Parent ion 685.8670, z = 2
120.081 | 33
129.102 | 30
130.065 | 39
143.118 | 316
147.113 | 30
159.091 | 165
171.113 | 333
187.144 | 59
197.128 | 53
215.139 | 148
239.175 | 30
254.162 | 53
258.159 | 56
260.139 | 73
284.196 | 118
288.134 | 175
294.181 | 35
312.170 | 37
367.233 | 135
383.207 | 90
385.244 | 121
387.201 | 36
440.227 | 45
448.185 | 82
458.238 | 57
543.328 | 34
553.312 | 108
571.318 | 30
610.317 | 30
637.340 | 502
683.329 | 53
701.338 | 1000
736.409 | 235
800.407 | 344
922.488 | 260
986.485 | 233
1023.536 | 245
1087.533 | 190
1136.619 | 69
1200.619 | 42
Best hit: AVITWVPRP(ox)GQM
Conf.: 55%
Alternatives: AVITWVPRPGQM(ox), 45%
These differ only in where the modification sits.
Precursor neutral mass: 1369.719 Da
Ion assignments, taking the likeliest candidate:
120.081 | 33 ?
129.102 | 30 ?
130.065 | 39 ?
143.118 | 316 a2
147.113 | 30 ?
159.091 | 165 immonium W
171.113 | 333 b2
187.144 | 59 int IT-CO
197.128 | 53 int VP
215.139 | 148 int IT
239.175 | 30 ?
254.162 | 53 int PR
258.159 | 56 ?
260.139 | 73 int TW-CO
284.196 | 118 b3
288.134 | 175 int TW
294.181 | 35 ?
312.170 | 37 ?
367.233 | 135 b4-H2O
383.207 | 90 int WVP
385.244 | 121 b4
387.201 | 36 int TWV
440.227 | 45 ?
448.185 | 82 y4
458.238 | 57 ?
543.328 | 34 a5
553.312 | 108 b5-H2O
571.318 | 30 b5
610.317 | 30 ?
637.340 | 502 ?
683.329 | 53 ?
701.338 | 1000 y6
736.409 | 235 ?
800.407 | 344 y7
922.488 | 260 ?
986.485 | 233 y8
1023.536 | 245 ?
1087.533 | 190 y9
1136.619 | 69 ?
1200.619 | 42 y10

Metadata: The sample analysed here came from Marchantia polymorpha. The peptides result from digestion with trypsin. How were the spectra acquired? On Orbitrap Exploris 480, using HCD.